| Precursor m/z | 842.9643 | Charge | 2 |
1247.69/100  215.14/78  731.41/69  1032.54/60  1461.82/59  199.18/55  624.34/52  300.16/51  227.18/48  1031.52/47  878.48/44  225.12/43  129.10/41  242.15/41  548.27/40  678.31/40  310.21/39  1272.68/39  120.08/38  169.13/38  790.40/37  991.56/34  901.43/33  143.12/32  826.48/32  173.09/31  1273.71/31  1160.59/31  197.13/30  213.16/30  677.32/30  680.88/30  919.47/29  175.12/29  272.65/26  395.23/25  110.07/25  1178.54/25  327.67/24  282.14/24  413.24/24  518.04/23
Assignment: EIGILQLQIEQDTGK
How sure: 90%
Formula: C73H125N19O26
Monoisotopic mass: 1683.9043 Da
Precursor mass error: +5.8 ppm
Intensity explained: 40%
Bond coverage: 6 of 14
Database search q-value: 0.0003
Observed mass: 1683.914 Da
Residues whose order the peaks leave open: E1-G3, L5-Q6, L7-Q8, Q11-K15
Fragment assignments:
548.27	y(5)
677.32	y(6)
790.40	y(7)
1031.52	y(9)
1272.68	y(11)
300.16	b(3)
413.24	b(4)
129.10	y(1)-H2O
901.43	y(8)-NH3
225.12	b(2)-H2O
282.14	b(3)-H2O
395.23	b(4)-H2O
878.48	b(8)-NH3
1247.69	b(11)-H2O
215.14	a(2)

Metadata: The biological source of the sample is Saccharomyces cerevisiae. The sample: material: mitochondria; genotype: fmp40 deletion; method: Orbitrap Exploris 480, DDA positive mode. Protein digestion was performed with trypsin. Which fragmentation method? HCD.